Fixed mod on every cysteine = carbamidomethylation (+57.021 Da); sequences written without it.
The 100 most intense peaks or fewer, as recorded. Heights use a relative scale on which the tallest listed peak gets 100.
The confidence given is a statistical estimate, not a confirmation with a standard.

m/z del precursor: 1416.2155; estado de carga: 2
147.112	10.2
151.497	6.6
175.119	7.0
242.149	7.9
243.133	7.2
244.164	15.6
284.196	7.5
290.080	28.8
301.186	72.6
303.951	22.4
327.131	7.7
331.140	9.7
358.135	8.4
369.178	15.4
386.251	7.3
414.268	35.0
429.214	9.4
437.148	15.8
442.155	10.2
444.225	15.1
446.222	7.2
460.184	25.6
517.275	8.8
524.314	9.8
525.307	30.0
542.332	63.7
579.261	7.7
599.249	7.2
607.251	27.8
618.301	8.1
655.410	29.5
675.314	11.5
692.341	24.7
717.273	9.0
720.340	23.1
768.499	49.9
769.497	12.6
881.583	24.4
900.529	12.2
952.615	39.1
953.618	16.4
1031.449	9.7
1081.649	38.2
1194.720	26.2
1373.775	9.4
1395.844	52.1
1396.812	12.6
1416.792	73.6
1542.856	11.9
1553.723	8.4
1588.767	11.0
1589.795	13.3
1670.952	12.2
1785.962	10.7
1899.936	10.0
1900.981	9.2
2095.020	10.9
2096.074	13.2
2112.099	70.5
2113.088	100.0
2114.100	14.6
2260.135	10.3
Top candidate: LGLCEFPDNDQFSNLEALLIQIGPK
Assignment confidence: 0.99
Competing matches: none found
Mods: only the fixed ones | Chemical formula: C127H199N31O40S | Precursor mass error: -1.7 ppm | Backbone bonds with an ion: 18 of 24 | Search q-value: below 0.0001 | Species: Homo sapiens | Neutral mass: 2830.416 Da | Order not shown by the fragments: L1-L3, E5-F6, P7-N9, S13-N14
Marked peaks:
2113.09	y19 isotope
301.19	y3
2112.10	y19
542.33	y5
1395.84	y13
768.50	y7
952.62	y9
1081.65	y10
414.27	y4
525.31	y5-NH3
655.41	y6
290.08	internal-CE
1194.72	y11
460.18	internal-GLCE
692.34	a6
881.58	y8
720.34	b6
953.62	y9 isotope
437.15	internal-CEF
244.16	y2
444.23	b4
2114.10	y19 2nd isotope
769.50	y7 isotope
1670.95	y15
1542.86	y14
1785.96	y16
147.11	y1
442.16	internal-PDND
331.14	internal-GLC
358.14	internal-NDQ
242.15	internal-IQ
327.13	internal-PDN
284.20	b3
243.13	internal-LE

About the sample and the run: The sample was prepared from Homo sapiens. Recorded for this sample: material: primary meningeal cells; extract: tryptic digest, total proteome. Protein digestion was performed with trypsin. The instrument used was Q Exactive HF.